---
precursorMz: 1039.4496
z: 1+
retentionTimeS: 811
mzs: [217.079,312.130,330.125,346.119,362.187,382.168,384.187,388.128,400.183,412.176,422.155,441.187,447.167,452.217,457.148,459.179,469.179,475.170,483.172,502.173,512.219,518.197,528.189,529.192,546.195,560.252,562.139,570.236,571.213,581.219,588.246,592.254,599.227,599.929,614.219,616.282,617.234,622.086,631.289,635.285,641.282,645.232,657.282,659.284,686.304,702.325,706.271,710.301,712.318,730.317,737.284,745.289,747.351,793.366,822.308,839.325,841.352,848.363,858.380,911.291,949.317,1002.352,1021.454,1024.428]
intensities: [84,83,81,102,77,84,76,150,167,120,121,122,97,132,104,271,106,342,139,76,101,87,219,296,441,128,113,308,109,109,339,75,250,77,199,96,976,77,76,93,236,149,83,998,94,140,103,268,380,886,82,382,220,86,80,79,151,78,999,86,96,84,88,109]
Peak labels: int SE 217.079, int EEA 330.125, int SEE 346.119, int EEE 388.128, int EAAQ 400.183, b4-H2O 441.187, y4 452.217, int SEEE 475.170, a5 560.252, b5-H2O 570.236, b5 588.246, a6 631.289, b6-H2O 641.282, b6 659.284, a7 702.325, y6 710.301, b7-H2O 712.318, b7 730.317, y7-NH3 822.308, y7 839.325, b8-NH3 841.352, b8 858.380, parent-H2O 1021.454
Sequences that fit:
* ISEEEAAQY (99%)
PTMs: none
Chemical formula: C44H66N10O19
Explained intensity: 50%
Backbone bonds with an ion: 6 of 8
Source protein: SUMO-activating enzyme subunit 1 (SAE1, Q9UBE0)
Precursor neutral mass: 1038.442 Da

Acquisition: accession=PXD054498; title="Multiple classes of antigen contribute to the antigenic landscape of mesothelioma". Sample from Homo sapiens. Prep note: protease digestion skipped. Mass spectrometer: Bruker Daltonics timsTOF series.